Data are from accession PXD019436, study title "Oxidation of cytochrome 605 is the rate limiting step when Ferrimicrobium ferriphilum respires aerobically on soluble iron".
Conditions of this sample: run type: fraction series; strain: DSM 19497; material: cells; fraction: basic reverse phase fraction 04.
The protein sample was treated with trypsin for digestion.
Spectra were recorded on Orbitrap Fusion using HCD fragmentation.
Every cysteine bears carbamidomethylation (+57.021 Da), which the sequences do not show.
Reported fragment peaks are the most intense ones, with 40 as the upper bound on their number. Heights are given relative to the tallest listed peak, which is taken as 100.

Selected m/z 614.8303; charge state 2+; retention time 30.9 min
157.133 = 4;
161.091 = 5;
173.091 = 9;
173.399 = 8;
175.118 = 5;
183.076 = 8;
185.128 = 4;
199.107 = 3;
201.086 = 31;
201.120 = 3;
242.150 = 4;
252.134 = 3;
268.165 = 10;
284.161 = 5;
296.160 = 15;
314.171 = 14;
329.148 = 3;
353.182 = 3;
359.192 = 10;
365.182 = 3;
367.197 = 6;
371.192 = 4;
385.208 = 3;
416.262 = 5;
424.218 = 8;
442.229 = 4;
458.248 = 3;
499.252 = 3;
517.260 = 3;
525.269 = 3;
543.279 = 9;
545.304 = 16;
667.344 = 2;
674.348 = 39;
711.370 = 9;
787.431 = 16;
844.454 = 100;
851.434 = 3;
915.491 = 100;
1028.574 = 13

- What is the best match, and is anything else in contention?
  Q[Deamidated]AIAGLEEQIR
Match confidence: very high

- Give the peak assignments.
  - internal AI-CO, 157.133
- a2, 173.091
- y1, 175.118
- b2-H2O, 183.076
- internal AI, 185.128
- b2, 201.086
- internal QI, 242.150
- b3-H2O, 296.160
- b3, 314.171
- internal EQI-H2O, 353.182
- b4-H2O, 367.197
- internal EQI, 371.192
- b4, 385.208
- y3, 416.262
- b5-H2O, 424.218
- b5, 442.229
- y8(2+), 458.248
- y4, 545.304
- y5, 674.348
- y6, 787.431
- y7, 844.454
- y8, 915.491
- y9, 1028.574

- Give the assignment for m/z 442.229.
  You are looking at b5 at m/z 442.229, which corresponds to the first 5 residues (QAIAG), charge 1+.